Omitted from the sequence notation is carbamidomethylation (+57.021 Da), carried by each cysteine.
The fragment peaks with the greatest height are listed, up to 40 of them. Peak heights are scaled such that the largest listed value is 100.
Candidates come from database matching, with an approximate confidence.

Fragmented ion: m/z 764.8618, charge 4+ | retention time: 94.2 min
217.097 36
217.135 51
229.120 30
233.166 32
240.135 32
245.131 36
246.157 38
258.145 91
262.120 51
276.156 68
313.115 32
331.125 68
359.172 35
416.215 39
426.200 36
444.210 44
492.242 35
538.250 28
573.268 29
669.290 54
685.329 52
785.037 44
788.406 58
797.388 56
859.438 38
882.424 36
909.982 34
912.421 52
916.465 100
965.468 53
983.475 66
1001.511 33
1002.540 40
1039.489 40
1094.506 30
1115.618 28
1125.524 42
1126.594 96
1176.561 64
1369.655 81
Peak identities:
276.156,y2
538.250,y4
669.290,y5
797.388,y6
912.421,y7
1125.524,y9
1369.655,y11
685.329,y11^2
1176.561,y21^2
331.125,b4
444.210,b5
258.145,y2-H2O
313.115,b4-H2O
426.200,b5-H2O
573.268,b6-H2O
416.215,a5
217.135,internal PF-CO
229.120,internal DL
245.131,internal PF
262.120,internal FN
359.172,internal FNP
First choice: GSADLFNPCGGRPASVTPFNVDKMFDEK, probability 90%
Modifications: only the fixed ones
Calculated monoisotopic mass: 3055.4168 Da
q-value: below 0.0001

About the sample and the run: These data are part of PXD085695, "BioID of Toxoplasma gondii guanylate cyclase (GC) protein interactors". Species: Toxoplasma gondii RH. The sample: strain: RH; material: tachyzoites (purified from human foreskin fibroblasts); treatment: biotin 160 µM; time: 18 h; medium: D10 medium on human foreskin fibroblasts; extract: streptavidin pull-down of biotinylated proteins, on-bead trypsin digest. Cleavage enzyme: trypsin. MS instrument: Q Exactive.